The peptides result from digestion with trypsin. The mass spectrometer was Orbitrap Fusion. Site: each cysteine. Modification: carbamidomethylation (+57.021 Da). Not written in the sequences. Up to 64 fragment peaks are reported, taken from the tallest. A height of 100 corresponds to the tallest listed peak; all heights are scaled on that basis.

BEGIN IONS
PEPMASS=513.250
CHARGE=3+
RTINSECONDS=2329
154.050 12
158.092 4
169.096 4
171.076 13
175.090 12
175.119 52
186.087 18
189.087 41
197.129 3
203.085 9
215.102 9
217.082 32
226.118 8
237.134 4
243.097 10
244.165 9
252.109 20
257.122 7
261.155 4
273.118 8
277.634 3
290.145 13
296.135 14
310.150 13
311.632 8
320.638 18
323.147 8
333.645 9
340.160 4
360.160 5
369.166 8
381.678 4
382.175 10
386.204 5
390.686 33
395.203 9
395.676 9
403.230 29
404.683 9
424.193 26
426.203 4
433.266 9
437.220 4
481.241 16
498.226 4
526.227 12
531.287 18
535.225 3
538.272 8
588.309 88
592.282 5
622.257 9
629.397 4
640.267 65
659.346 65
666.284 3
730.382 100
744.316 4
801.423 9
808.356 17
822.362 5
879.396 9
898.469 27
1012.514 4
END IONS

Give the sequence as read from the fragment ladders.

The precursor ion at m/z 513.250 carries charge 3+, so its neutral mass is 1536.728 Da.

y ladder (C-terminus first), start = water + proton (19.018):
y1 175.119: +156.101 = R
y2 290.145: +115.026 = D
y3 403.230: +113.085 = L/I
y4 531.287: +128.057 = Q
y5 588.309: +57.022 = G
y6 659.346: +71.037 = A
y7 730.382: +71.036 = A
y8 801.423: +71.041 = A
y9 898.469: +97.046 = P
y10 1012.514: +114.045 = N
From the end of the y ladder to the whole peptide (MH+): 525.22 = a gap (residues unknown)

b series | from N-terminus | start H+ (1.007):
b2 217.082: +216.075 = a gap that could be D + T, or E + S
b 526.227: +309.145 = a gap (residues unknown)
b 640.267: +114.040 = N
b 808.356: +168.089 = a gap that could be A + P
b 879.396: +71.040 = A

From these steps alone: <216.075><309.145>NPAAAGQLDR. L is written for L/I.

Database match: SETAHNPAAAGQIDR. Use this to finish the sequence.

SE weighs 216.075, for the gap of 216.075.
TAH weighs 309.144, for the gap of 309.145.
Peptide mass: 1536.728 Da (calculated).

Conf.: high, 99%
Labelled peaks: 175.119 (y1), 290.145 (y2), 403.230 (y3), 531.287 (y4), 588.309 (y5), 659.346 (y6), 730.382 (y7), 801.423 (y8), 898.469 (y9), 1012.514 (y10), 217.082 (b2), 526.227 (b5), 640.267 (b6), 320.638 (b6++), 369.166 (b7++), 808.356 (b8), 404.683 (b8++), 879.396 (b9), 158.092 (y1-NH3), 273.118 (y2-NH3), 386.204 (y3-NH3), 622.257 (b6-H2O), 311.632 (b6-H2O++), 360.160 (b7-H2O++), 395.676 (b8-H2O++), 189.087 (a2), 169.096 (int. PA), 186.087 (int. GQ), 252.109 (int. HN), 257.122 (int. AGQ), 310.150 (int. TAH), 323.147 (int. AHN), 424.193 (int. TAHN)